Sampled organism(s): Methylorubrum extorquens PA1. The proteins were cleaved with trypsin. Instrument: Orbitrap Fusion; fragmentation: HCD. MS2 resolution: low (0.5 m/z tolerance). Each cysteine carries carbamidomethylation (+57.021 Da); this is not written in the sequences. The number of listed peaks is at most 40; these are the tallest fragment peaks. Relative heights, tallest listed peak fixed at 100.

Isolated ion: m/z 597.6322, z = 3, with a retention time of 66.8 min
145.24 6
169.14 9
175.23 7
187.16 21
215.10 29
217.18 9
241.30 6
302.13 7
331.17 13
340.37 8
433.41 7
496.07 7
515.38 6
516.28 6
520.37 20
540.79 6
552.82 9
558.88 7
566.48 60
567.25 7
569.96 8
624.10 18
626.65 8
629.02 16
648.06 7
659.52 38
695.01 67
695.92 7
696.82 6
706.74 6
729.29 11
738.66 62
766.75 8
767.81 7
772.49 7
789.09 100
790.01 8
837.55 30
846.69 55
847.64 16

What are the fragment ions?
{"y1": 175.23, "a2": 187.16, "b2": 215.10, "y2": 331.17, "y9++": 566.48, "y10++": 624.10, "y11++": 659.52, "y12++": 695.01, "y13-H2O++": 729.29, "y13++": 738.66, "y14++": 789.09, "y15-H2O++": 837.55, "y15++": 846.69}

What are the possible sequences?
  VDTSAADAFLWGPERR - 0.99

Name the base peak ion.
m/z 789.09: y14++, the last 14 residues (TSAADAFLWGPERR), charge 2+.

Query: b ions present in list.
b2.